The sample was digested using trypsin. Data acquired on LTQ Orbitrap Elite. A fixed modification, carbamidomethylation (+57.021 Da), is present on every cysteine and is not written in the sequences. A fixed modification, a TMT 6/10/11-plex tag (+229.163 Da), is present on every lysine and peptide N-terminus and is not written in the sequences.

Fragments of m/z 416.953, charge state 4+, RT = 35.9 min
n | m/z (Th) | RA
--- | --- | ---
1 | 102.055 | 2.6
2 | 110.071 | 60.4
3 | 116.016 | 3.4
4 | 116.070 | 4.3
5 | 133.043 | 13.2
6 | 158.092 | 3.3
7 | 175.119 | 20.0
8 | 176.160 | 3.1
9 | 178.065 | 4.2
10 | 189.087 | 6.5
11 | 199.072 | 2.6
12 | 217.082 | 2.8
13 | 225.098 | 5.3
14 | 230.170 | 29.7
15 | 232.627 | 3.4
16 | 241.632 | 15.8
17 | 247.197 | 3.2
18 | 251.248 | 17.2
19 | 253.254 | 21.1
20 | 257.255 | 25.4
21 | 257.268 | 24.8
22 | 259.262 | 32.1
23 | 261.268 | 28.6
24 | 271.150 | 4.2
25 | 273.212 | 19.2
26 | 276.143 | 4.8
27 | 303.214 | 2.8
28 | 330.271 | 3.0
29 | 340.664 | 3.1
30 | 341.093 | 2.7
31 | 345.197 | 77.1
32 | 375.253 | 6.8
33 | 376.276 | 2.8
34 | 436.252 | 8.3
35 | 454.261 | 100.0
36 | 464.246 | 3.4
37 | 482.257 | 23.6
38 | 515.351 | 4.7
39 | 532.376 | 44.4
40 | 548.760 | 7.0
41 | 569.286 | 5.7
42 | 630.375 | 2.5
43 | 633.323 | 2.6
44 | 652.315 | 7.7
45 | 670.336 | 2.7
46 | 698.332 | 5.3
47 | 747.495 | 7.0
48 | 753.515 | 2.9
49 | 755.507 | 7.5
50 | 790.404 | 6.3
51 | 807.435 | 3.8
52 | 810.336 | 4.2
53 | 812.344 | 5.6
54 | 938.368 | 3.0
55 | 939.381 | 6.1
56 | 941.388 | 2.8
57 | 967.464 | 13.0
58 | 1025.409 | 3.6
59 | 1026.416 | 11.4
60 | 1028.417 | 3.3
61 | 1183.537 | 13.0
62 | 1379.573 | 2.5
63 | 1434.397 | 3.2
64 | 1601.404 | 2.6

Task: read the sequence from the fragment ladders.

In neutral form, the 4+ precursor at m/z 416.953 has a mass of 1663.783 Da.

For the y series, read from the C-terminus and start from water plus a proton (19.018):
y1 175.119: +156.101 = R
y2 532.376: +357.257 = K(+229.16)
y4 807.435: +275.059 = tentatively C(+57.02) + D, order unknown
y5 967.464: +160.029 = C(+57.02)
y7 1183.537: +216.073 = tentatively D + T, or E + S, order unknown
The last y ion falls 481.25 short of MH+, which corresponds to tentatively D + H, after taking off the terminal +229.16, order unknown

Take a proton (1.007) as the start and read the b series from the N-terminus:
b1 345.197: +344.190 = D with the terminal +229.16
b2 482.257: +137.060 = H
b3 569.286: +87.029 = S
b4 698.332: +129.046 = E

What the steps support is DHSEC<275.059>KR; they leave the rest open.

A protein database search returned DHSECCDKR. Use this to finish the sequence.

C[+57.0215]D accounts for the 275.059 gap (calc. 275.058).
Whole peptide: calculated 1663.781 Da, measured 1663.783.

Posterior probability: 99%
Marked peaks:
ion	m/z
a2	454.261
b1	345.197
imm H	110.071
y2	532.376
whole tag	230.170
b2	482.257
y1	175.119
b2 2+	241.632
imm C(cam)	133.043
y5	967.464
y7	1183.537
y6 2+	548.760
int SE-CO	189.087
y4-NH3	790.404
b3	569.286
int HS	225.098
b4	698.332
b3-H2O 2+	276.143
y2-NH3	515.351
y4	807.435
b2-H2O	464.246
b2-H2O 2+	232.627
y1-NH3	158.092
b4-H2O 2+	340.664
int SE	217.082
a4	670.336
imm E	102.055
int CDK	633.323
int SE-H2O	199.072
y3-NH3	630.375